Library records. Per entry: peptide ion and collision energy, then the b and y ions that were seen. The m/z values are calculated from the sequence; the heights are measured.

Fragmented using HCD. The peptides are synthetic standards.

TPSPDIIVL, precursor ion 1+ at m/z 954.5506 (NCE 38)
199.108,60 <b2>
231.170,6 <y2>
286.140,40 <b3>
383.193,5 <b4>
498.219,100 <b5>
611.304,42 <b6>
669.418,4 <y6>
724.388,8 <b7>

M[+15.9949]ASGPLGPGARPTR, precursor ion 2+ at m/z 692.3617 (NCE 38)
175.119,100 <y1>
219.080,57 <b2>
306.112,13 <b3>
373.219,71 <y3>
377.720,20 <y7²⁺>
406.230,39 <y8²⁺>
511.299,49 <y10²⁺>
539.809,74 <y11²⁺>
583.325,75 <y12²⁺>
618.844,90 <y13²⁺>
754.432,26 <y7>
811.453,34 <y8>
924.537,11 <y9>
1011.504,8 <b11>
1021.590,10 <y10>
1078.612,10 <y11>
1165.644,15 <y12>

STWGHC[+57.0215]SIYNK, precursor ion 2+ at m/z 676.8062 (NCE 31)
147.113,42 <y1>
189.087,20 <b2>
261.156,80 <y2>
408.658,1 <b7²⁺>
424.219,51 <y3>
432.188,4 <b4>
461.216,47 <y7²⁺>
489.727,29 <y8²⁺>
537.303,8 <y4>
569.247,22 <b5>
582.766,100 <y9²⁺>
624.335,21 <y5>
633.290,24 <y10²⁺>
729.277,23 <b6>
784.366,49 <y6>
816.309,36 <b7>
921.425,38 <y7>
929.393,53 <b8>
978.446,81 <y8>
1092.457,39 <b9>
1164.526,31 <y9>
1206.500,18 <b10>